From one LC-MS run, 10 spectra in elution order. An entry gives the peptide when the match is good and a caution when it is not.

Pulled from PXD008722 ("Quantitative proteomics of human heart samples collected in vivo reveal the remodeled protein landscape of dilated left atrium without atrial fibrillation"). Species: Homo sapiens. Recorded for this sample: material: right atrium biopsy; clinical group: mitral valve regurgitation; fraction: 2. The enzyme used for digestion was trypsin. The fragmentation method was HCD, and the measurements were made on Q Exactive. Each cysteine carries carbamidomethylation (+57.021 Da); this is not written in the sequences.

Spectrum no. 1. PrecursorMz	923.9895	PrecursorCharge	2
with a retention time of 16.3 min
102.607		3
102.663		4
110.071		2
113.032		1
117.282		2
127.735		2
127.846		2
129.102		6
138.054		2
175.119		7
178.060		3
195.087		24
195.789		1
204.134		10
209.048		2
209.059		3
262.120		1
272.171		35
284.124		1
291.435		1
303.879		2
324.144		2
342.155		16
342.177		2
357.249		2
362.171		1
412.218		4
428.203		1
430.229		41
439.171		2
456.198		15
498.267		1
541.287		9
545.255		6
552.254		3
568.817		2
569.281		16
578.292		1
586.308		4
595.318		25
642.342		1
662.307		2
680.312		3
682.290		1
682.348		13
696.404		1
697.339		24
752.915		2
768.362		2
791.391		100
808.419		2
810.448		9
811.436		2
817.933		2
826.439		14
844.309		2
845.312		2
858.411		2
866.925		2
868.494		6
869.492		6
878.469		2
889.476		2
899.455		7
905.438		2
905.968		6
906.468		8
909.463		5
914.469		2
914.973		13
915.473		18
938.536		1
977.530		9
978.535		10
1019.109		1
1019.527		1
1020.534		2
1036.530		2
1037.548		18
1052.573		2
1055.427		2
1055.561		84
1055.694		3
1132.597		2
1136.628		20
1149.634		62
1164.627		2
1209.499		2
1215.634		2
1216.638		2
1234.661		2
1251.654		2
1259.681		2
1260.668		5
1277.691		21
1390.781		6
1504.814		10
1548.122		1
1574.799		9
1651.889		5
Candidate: GHFNIQPNKKSPPEPR via the M+1 peak
Chance of being right: 99%
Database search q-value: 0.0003; From protein: NADH-cytochrome b5 reductase 1 (CYB5R1, Q9UHQ9); Protein positions: 159-174; Taxon: Homo sapiens
Matched peaks:
- 110.07: imm(H)
- 175.12: y1
- 195.09: b2
- 262.12: int(FN)
- 272.17: y2
- 324.14: b3-H2O
- 342.16: b3
- 428.20: a4
- 439.17: b4-NH3
- 456.20: b4
- 498.27: y4
- 541.29: a5
- 552.25: b5-NH3
- 569.28: b5
- 578.29: y5-NH3
- 595.32: y5
- 680.31: b6-NH3
- 682.35: y6
- 697.34: b6
- 752.92: y13^2
- 810.45: y7
- 817.93: y14-NH3^2
- 826.44: y14^2
- 914.97: p-NH3^2
- 915.47: p-NH3^2 M+1
- 938.54: y8
- 1036.53: b9
- 1052.57: y9
- 1132.60: y10-NH3
- 1136.63: a10
- 1149.63: y10
- 1164.63: b10
- 1251.65: b11
- 1259.68: y11-H2O
- 1260.67: y11-NH3
- 1277.69: y11
- 1390.78: y12
- 1504.81: y13
- 1574.80: b14
- 1651.89: y14

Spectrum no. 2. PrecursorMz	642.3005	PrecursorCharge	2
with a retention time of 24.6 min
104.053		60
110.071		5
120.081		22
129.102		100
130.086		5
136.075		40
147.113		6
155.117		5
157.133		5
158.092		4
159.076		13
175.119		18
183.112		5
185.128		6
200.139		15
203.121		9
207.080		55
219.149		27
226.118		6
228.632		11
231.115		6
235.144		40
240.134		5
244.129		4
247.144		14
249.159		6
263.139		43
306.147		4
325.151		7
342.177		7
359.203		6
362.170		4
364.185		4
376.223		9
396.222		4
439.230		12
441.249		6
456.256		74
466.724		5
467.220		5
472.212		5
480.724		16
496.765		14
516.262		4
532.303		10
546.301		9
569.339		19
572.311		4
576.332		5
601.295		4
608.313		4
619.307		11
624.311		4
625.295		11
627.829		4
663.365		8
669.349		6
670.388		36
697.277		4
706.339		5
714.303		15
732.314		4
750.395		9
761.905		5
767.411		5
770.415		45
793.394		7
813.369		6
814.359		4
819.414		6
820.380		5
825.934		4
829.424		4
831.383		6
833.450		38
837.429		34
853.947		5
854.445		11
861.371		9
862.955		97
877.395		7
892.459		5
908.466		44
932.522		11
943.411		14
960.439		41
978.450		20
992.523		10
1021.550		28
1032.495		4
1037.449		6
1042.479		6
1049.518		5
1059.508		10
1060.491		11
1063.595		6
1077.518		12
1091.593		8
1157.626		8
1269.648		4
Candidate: VFDKESNGTVMG
Chance of being right: 99%
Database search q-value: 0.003; From protein: Myosin light chain 4 (MYL4, P12829); Protein positions: 141-152; Taxon: Homo sapiens
Matched peaks:
- 104.05: imm(M)
- 120.08: imm(F)
- 207.08: y2
- 219.15: a2
- 247.14: b2
- 306.15: y3
- 362.17: b3
- 480.72: b9-H2O^2
- 601.30: b5-H2O
- 619.31: b5
- 706.34: b6
- 820.38: b7
- 877.40: b8
- 960.44: b9-H2O
- 978.45: b9
- 1037.45: y10
- 1049.52: a10
- 1059.51: b10-H2O
- 1060.49: b10-NH3
- 1077.52: b10

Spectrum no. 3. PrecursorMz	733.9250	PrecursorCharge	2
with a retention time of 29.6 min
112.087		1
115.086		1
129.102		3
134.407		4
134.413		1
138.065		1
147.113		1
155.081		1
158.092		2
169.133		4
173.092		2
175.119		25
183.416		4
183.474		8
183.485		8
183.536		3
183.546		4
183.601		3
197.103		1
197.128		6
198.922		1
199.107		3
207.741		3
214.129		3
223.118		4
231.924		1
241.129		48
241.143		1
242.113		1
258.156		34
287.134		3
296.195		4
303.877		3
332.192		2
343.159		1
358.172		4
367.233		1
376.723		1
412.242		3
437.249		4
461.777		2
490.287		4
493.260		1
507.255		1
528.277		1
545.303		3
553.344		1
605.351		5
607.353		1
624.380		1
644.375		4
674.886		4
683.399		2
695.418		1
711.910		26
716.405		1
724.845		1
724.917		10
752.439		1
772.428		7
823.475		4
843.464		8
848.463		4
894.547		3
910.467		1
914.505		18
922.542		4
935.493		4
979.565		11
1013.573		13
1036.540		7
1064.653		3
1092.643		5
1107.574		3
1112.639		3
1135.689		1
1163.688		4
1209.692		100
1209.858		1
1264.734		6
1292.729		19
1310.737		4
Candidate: TRPVVAAGAVGLAQ(deam)R
Chance of being right: 99%
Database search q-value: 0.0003; From protein: Medium-chain specific acyl-CoA dehydrogenase, mitochondrial (ACADM, P11310); Protein positions: 280-294; Taxon: Homo sapiens
Matched peaks:
- 112.09: imm(R-NH3)
- 158.09: y1-NH3
- 169.13: int(PV-CO)
- 175.12: y1
- 197.13: int(PV)
- 241.13: b2-NH3
- 258.16: b2
- 287.13: y2-NH3
- 296.20: int(PVV)
- 358.17: y3-NH3
- 367.23: int(PVVA)
- 376.72: b8^2
- 412.24: b9^2
- 437.25: b4-NH3
- 461.78: b10^2
- 490.29: b11^2
- 528.28: y5-NH3
- 545.30: y5
- 553.34: b5
- 605.35: y13^2
- 607.35: b6-NH3
- 624.38: b6
- 644.38: y6
- 674.89: y14-NH3^2
- 683.40: y14^2
- 695.42: b7
- 724.92: p-H2O^2
- 752.44: b8
- 772.43: y8
- 823.48: b9
- 843.46: y9
- 894.55: a10
- 914.51: y10
- 922.54: b10
- 979.57: b11
- 1013.57: y11
- 1064.65: a12
- 1092.64: b12
- 1112.64: y12
- 1135.69: a13
- 1163.69: b13
- 1209.69: y13
- 1264.73: a14
- 1292.73: b14

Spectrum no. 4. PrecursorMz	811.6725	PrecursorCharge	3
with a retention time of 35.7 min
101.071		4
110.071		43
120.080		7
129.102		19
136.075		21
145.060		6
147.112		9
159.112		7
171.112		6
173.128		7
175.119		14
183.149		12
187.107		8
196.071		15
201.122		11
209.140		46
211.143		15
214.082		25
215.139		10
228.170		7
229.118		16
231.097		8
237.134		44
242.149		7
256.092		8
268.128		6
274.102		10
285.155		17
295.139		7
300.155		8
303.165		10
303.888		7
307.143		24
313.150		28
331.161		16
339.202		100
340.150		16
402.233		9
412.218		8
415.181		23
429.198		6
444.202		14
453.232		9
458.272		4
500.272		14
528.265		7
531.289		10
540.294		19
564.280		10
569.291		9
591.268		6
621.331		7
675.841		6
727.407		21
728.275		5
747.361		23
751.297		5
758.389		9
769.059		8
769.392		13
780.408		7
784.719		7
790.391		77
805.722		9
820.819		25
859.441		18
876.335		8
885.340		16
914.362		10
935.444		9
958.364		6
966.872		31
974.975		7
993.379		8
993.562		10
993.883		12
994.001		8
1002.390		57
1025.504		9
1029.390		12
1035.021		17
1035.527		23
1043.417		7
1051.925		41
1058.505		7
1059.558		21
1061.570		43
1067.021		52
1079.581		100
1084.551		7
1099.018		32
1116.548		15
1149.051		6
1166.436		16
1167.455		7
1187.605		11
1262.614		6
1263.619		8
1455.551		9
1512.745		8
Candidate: GSSVVAYEGQSW(ox)HDYCFHCK
Chance of being right: 75%
Matched peaks:
- 101.07: imm(Q)
- 110.07: imm(H)
- 120.08: imm(F)
- 129.10: y1-H2O
- 136.08: imm(Y)
- 145.06: b2
- 147.11: y1
- 214.08: b3-H2O
- 303.17: a4
- 307.14: y2
- 313.15: b4-H2O
- 331.16: b4
- 412.22: b5-H2O
- 444.20: y3
- 591.27: y4
- 728.28: y10^2
- 751.30: y5
- 820.82: y12^2
- 876.34: y13-H2O^2
- 885.34: y13^2
- 914.36: y6
- 958.36: y14-NH3^2
- 966.87: y14^2
- 993.38: y15-H2O^2
- 993.88: y15-NH3^2
- 1002.39: y15^2
- 1029.39: y7
- 1043.42: y16-NH3^2
- 1051.93: y16^2
- 1166.44: y8
- 1455.55: y10

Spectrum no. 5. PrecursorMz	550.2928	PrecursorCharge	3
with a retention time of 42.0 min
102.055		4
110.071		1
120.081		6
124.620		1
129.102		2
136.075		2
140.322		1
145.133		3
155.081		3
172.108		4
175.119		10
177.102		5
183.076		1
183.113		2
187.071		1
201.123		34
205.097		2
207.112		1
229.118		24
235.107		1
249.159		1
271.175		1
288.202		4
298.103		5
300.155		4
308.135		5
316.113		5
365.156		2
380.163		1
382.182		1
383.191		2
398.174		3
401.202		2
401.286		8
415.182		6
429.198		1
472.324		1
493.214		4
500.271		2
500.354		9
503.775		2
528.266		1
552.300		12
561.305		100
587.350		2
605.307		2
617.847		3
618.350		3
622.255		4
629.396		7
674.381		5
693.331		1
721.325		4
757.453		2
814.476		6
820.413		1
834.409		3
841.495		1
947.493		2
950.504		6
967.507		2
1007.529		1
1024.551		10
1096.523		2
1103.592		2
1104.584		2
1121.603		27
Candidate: VEADIPGH(ox)GQEVLIR
Chance of being right: 40%
Also possible: VEADIP(ox)GHGQEVLIR (prob. 35%)
Matched peaks for the first candidate:
- 102.06: imm(E)
- 110.07: imm(H)
- 155.08: int(PG)
- 175.12: y1
- 187.07: int(AD)
- 201.12: a2
- 229.12: b2
- 271.18: y2-NH3
- 288.20: y2
- 298.10: int(EAD-H2O)
- 300.16: b3
- 308.14: int(PGH(ox))
- 316.11: int(EAD)
- 365.16: int(PGH(ox)G)
- 383.19: int(DIPG)
- 401.29: y3
- 415.18: b4
- 429.20: int(EADI)
- 493.21: int(PGH(ox)GQ)
- 500.27: a5
- 500.35: y4
- 503.78: y9-H2O^2
- 528.27: b5
- 552.30: y10-H2O^2
- 561.31: y10^2
- 617.85: y11^2
- 618.35: y11^2 M+1
- 622.26: int(PGH(ox)GQE)
- 629.40: y5
- 757.45: y6
- 814.48: y7
- 950.50: y8-NH3
- 1007.53: y9-NH3
- 1024.55: y9
- 1103.59: y10-H2O
- 1104.58: y10-NH3
- 1121.60: y10

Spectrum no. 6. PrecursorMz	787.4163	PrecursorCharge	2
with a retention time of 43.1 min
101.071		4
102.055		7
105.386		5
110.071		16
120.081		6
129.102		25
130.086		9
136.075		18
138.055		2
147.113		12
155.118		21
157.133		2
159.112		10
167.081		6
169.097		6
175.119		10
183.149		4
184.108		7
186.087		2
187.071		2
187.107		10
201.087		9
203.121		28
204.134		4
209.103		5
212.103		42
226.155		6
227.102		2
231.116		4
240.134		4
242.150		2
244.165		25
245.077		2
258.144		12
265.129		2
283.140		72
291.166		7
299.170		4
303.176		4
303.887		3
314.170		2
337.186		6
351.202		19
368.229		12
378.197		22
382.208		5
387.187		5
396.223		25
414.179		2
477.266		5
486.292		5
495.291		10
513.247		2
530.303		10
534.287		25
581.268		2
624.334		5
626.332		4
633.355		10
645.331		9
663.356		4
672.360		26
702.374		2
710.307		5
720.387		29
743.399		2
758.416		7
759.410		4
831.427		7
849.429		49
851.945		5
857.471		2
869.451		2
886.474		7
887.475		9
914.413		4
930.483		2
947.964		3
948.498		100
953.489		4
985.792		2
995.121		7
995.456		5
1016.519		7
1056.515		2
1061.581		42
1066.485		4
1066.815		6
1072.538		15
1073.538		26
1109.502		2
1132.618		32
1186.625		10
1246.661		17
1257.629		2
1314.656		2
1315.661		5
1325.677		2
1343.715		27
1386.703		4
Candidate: VMPNAIVQ(deam)SVGVSSGK
Chance of being right: 99%
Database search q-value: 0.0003; From protein: Apoptosis-inducing factor 1, mitochondrial (AIFM1, O95831); Protein positions: 363-378; Taxon: Homo sapiens
Matched peaks:
- 129.10: y1-H2O
- 130.09: y1-NH3
- 147.11: y1
- 184.11: int(PN-CO)
- 186.09: int(NA)
- 187.11: y2-NH3
- 203.12: a2
- 204.13: y2
- 212.10: int(PN)
- 231.12: b2
- 283.14: int(PNA)
- 291.17: y3
- 299.17: int(NAI)
- 378.20: y4
- 396.22: int(PNAI)
- 414.18: int(MPNA)
- 477.27: y5
- 495.29: int(PNAIV)
- 513.25: b5
- 534.29: y6
- 624.33: int(PNAIVQ(deam))
- 626.33: b6
- 633.36: y7
- 663.36: y14-H2O^2
- 672.36: y14^2
- 702.37: y8-H2O
- 720.39: y8
- 831.43: y9-H2O
- 849.43: y9
- 930.48: y10-H2O
- 948.50: y10
- 1061.58: y11
- 1132.62: y12
- 1246.66: y13
- 1343.72: y14

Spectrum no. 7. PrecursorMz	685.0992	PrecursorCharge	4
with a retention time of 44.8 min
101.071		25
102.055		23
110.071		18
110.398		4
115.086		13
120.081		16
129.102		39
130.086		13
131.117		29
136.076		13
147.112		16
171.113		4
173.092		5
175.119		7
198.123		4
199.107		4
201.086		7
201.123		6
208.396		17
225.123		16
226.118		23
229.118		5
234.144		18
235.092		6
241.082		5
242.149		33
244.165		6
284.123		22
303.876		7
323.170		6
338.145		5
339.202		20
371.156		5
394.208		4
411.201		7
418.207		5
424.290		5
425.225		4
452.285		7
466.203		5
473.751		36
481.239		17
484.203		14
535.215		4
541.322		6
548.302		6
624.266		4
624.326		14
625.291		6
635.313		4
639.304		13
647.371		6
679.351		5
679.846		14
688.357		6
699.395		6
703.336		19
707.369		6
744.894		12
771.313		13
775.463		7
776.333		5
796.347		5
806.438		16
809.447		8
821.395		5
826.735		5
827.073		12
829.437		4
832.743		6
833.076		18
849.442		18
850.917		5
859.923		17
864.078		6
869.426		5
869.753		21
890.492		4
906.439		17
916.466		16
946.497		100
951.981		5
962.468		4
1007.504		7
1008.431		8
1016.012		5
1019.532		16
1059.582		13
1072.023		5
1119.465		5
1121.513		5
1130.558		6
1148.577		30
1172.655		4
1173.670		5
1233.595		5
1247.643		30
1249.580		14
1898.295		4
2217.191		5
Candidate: LQEAHQQALDDLQVEEDKVNSLSK
Chance of being right: 99%
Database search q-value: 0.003; From protein: Myosin-6 (MYH6, P13533); Protein positions: 1001-1024; Taxon: Homo sapiens
Matched peaks:
- 101.07: imm(Q)
- 102.06: imm(E)
- 110.07: imm(H)
- 129.10: y1-H2O
- 130.09: y1-NH3
- 147.11: y1
- 225.12: b2-NH3
- 234.14: y2
- 242.15: b2
- 338.15: int(EAH)
- 418.21: b7^2
- 466.20: int(QEAH)
- 548.30: y5
- 624.33: y11^2
- 625.29: b11^2
- 647.37: y6
- 679.35: y12-H2O^2
- 679.85: y12-NH3^2
- 688.36: y12^2
- 744.89: y13^2
- 775.46: y7
- 832.74: y22^3
- 850.92: b15-H2O^2
- 859.92: b15^2
- 890.49: y8
- 906.44: b8
- 916.47: y16^2
- 951.98: y17^2
- 1007.50: y18-NH3^2
- 1016.01: y18^2
- 1019.53: b9
- 1130.56: y10-H2O
- 1148.58: y10
- 1247.64: y11
- 1249.58: b11

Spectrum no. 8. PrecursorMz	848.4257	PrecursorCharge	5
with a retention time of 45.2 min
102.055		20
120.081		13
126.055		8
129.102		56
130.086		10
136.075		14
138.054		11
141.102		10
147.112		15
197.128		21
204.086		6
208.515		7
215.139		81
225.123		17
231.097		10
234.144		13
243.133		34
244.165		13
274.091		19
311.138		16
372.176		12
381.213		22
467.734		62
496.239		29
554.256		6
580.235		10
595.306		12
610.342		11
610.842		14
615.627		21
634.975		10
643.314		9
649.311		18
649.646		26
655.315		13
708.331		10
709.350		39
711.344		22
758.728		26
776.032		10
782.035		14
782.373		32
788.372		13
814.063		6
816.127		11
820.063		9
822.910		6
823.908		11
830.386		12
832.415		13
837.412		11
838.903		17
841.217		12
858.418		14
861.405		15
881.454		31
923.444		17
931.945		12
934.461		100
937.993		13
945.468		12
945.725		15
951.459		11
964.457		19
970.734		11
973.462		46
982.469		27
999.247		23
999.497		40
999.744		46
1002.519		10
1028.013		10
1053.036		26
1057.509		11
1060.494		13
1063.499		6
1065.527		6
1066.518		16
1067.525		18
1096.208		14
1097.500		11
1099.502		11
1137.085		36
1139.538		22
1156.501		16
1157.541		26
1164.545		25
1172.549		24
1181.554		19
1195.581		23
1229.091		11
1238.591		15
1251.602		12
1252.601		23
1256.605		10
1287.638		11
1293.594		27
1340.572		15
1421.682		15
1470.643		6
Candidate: ELDTAIRENDVKPDHETPATEIVQLKETEPQNVDFSK via the M+2 peak
Chance of being right: 99%
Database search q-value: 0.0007; From protein: Pleckstrin homology domain-containing family A member 5 (PLEKHA5, Q9HAU0); Protein positions: 958-994; Taxon: Homo sapiens
Matched peaks:
- 102.06: a1
- 120.08: imm(F)
- 129.10: y1-H2O
- 130.09: y1-NH3
- 147.11: y1
- 215.14: a2
- 225.12: b2-H2O
- 231.10: int(ET)
- 234.14: y2
- 243.13: b2
- 381.21: y3
- 467.73: y8^2
- 496.24: y4
- 554.26: int(PQNVD)
- 580.24: int(PDHET)
- 595.31: y5
- 655.32: b17^3
- 709.35: y6
- 711.34: y12^2
- 822.91: y14-H2O^2
- 837.41: y7
- 858.42: b15-H2O^2
- 881.45: y15^2
- 923.44: b16-NH3^2
- 931.95: b16^2
- 934.46: y8
- 937.99: y16^2
- 951.46: y25^3
- 973.46: b17-H2O^2
- 982.47: b17^2
- 1002.52: y17^2
- 1053.04: y18^2
- 1057.51: b19-H2O^2
- 1063.50: y9
- 1065.53: y28^3
- 1066.52: b19^2
- 1137.09: y20^2
- 1139.54: b10-H2O
- 1157.54: b10
- 1164.55: y10
- 1172.55: b21-H2O^2
- 1181.55: b21^2
- 1229.09: b22-H2O^2
- 1238.59: b11-H2O
- 1256.61: b11
- 1287.64: b23^2
- 1293.59: y11
- 1421.68: y12

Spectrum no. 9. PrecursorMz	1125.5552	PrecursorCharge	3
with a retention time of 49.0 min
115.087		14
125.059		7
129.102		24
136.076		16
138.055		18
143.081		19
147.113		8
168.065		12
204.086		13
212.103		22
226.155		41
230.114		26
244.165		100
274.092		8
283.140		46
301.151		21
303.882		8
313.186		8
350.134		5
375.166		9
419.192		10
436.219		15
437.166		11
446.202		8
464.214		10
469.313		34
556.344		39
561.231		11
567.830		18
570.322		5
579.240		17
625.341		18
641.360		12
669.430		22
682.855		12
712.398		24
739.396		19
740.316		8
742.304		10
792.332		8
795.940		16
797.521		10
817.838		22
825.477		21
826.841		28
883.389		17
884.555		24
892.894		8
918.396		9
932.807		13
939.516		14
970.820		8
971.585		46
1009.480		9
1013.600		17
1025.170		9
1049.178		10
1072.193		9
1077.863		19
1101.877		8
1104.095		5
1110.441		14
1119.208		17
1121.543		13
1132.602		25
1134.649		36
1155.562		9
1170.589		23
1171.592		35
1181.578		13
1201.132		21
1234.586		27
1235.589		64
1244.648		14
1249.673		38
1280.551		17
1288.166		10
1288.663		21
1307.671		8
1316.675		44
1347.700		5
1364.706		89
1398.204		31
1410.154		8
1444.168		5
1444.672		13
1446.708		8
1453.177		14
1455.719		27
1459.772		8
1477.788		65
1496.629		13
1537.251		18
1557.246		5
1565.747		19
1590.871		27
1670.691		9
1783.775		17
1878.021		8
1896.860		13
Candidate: AASAYDYGSSHGLTDSSLLLDDYSSKLSPKPK via the M+1 peak
Chance of being right: 99%
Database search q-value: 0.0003; From protein: Myomesin-1 (MYOM1, P52179); Protein positions: 86-117; Taxon: Homo sapiens
Matched peaks:
- 115.09: a2
- 129.10: y1-H2O
- 136.08: imm(Y)
- 143.08: b2
- 147.11: y1
- 212.10: b3-H2O
- 226.16: y2-H2O
- 230.11: b3
- 244.17: y2
- 283.14: b4-H2O
- 301.15: b4
- 313.19: int(SPK)
- 350.13: int(AYD)
- 436.22: a5
- 437.17: int(SAYD)
- 446.20: b5-H2O
- 464.21: b5
- 469.31: y4
- 556.34: y5
- 561.23: b6-H2O
- 567.83: y10^2
- 579.24: b6
- 625.34: y11^2
- 669.43: y6
- 682.86: y12^2
- 739.40: y13^2
- 742.30: b7
- 792.33: b16^2
- 795.94: y14^2
- 797.52: y7
- 826.84: b17-H2O^2
- 883.39: b18-H2O^2
- 884.56: y8
- 939.52: y17^2
- 971.59: y9
- 1077.86: y30^3
- 1104.10: y20^2
- 1110.44: b11
- 1119.21: p-H2O^3
- 1132.60: y21^2
- 1134.65: y10
- 1201.13: y22^2
- 1244.65: y23^2
- 1249.67: y11
- 1280.55: b13
- 1288.17: y24^2
- 1288.66: y24^2 M+1
- 1307.67: y25-H2O^2
- 1316.68: y25^2
- 1364.71: y12
- 1398.20: y26^2
- 1444.17: b28-H2O^2
- 1444.67: b28-H2O^2 M+1
- 1446.71: y27-H2O^2
- 1453.18: b28^2
- 1455.72: y27^2
- 1459.77: y13-H2O
- 1477.79: y13
- 1496.63: b15
- 1537.25: y28^2
- 1565.75: b30^2
- 1590.87: y14
- 1670.69: b17
- 1783.78: b18
- 1878.02: y17
- 1896.86: b19

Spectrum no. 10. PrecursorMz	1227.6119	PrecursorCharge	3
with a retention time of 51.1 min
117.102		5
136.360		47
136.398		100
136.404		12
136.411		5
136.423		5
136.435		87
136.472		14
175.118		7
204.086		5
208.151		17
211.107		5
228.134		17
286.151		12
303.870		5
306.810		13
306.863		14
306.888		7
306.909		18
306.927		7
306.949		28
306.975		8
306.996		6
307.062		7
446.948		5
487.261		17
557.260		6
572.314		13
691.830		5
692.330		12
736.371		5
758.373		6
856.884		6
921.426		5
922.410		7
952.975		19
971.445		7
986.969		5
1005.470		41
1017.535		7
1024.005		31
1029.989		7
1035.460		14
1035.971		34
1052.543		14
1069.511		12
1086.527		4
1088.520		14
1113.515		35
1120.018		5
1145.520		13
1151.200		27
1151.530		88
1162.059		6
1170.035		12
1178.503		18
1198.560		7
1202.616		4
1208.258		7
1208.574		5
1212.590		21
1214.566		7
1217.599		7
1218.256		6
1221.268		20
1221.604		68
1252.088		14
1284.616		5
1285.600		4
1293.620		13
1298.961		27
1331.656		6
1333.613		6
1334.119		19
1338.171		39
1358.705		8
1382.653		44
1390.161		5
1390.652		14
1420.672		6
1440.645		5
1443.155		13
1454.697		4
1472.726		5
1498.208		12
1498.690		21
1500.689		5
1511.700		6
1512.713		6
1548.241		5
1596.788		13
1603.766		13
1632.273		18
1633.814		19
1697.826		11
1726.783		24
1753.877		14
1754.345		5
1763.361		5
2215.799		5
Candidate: REPAPNAPGDIAAAFPAERDSSTPYQEIAAVPSAGR via the M+1 peak
Chance of being right: 90%
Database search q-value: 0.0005; From protein: Transforming acidic coiled-coil-containing protein 2 (TACC2, O95359); Protein positions: 140-175; Taxon: Homo sapiens
Matched peaks:
- 175.12: y1
- 286.15: b2
- 487.26: y5
- 736.37: b7
- 952.98: y18^2
- 1005.47: b10
- 1024.01: b20^2
- 1221.27: p-H2O^3
- 1221.60: p-NH3^3
- 1331.66: b14
- 1338.17: y26^2
- 1358.71: y13
- 1472.73: y29^2
- 1633.81: y16
- 1697.83: y34^2